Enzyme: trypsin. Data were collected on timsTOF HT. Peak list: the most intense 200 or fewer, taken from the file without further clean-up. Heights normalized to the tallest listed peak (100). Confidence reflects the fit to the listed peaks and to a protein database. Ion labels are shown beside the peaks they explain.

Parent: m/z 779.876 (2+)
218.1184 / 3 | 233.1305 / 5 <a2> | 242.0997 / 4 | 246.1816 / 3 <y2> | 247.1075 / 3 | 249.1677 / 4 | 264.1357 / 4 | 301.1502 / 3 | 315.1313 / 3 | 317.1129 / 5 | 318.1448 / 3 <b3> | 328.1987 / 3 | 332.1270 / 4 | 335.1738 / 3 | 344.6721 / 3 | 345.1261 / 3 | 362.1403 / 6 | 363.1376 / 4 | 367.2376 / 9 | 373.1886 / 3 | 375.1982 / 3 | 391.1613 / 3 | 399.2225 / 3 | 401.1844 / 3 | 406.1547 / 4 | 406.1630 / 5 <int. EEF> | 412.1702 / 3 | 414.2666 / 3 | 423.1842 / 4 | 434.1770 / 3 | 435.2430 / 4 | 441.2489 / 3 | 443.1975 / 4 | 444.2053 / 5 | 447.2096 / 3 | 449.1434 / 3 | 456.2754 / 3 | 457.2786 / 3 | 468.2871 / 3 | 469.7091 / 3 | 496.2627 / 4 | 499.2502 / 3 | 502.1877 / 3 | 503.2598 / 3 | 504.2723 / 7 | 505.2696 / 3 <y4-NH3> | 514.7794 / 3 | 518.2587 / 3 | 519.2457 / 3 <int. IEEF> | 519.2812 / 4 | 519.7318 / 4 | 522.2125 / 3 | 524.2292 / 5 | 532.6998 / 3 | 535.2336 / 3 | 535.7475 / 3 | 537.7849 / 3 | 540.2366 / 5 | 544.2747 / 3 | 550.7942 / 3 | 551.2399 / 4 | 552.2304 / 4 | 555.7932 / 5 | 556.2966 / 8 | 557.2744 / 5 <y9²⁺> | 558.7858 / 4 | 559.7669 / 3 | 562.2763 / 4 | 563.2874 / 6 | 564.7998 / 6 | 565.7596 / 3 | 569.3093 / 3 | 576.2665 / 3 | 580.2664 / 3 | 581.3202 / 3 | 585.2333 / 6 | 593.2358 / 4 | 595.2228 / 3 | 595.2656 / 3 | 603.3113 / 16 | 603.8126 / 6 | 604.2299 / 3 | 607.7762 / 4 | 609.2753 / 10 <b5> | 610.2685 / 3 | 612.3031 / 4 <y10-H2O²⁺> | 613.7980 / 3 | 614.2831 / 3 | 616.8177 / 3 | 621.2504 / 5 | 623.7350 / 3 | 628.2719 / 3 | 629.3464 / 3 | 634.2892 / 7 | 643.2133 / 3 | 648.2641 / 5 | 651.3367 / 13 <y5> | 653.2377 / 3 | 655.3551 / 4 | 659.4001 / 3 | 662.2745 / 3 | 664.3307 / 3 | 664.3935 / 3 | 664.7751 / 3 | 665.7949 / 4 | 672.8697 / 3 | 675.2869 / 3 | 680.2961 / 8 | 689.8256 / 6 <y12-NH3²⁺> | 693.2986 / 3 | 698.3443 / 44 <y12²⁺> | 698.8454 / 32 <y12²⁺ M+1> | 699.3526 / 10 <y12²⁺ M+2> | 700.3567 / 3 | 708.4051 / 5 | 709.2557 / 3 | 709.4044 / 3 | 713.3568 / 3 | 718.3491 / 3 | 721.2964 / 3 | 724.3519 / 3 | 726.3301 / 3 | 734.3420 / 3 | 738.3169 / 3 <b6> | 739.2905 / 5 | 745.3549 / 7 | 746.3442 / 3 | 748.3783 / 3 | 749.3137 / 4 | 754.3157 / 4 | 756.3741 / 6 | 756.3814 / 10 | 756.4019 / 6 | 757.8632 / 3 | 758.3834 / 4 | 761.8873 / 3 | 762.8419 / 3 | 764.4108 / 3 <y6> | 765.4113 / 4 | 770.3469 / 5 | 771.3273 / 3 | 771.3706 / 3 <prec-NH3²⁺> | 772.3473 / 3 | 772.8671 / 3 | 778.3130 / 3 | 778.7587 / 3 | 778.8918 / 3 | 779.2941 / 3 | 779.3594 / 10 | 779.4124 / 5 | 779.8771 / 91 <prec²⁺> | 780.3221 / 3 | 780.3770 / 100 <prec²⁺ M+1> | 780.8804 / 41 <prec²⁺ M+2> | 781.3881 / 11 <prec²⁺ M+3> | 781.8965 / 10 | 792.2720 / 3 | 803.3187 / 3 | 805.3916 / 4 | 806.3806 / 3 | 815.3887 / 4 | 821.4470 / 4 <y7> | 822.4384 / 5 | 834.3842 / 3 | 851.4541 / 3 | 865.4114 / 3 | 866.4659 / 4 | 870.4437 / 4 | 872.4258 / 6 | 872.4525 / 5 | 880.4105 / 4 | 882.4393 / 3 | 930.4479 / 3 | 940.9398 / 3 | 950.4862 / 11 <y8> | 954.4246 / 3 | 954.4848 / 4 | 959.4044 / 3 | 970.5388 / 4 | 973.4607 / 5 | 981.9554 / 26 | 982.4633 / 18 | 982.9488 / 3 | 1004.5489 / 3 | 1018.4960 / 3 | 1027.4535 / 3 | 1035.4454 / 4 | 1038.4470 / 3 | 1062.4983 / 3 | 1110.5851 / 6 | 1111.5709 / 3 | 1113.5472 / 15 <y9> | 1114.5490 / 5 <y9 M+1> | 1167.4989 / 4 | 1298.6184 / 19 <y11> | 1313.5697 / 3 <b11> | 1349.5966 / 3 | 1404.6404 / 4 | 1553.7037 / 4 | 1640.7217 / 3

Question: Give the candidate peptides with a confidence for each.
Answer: YPGQYEGIEEFVK (prob. 99%)

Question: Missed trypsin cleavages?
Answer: Zero missed sites.

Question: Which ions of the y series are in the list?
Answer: y2, y5, y6, y7, y8, y9, y11 and y12.

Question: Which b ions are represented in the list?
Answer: b3, b5, b6 and b11.

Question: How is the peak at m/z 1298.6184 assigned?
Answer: mz=1298.6184; ion=y11; description=the last 11 residues (GQYEGIEEFVK), charge 1+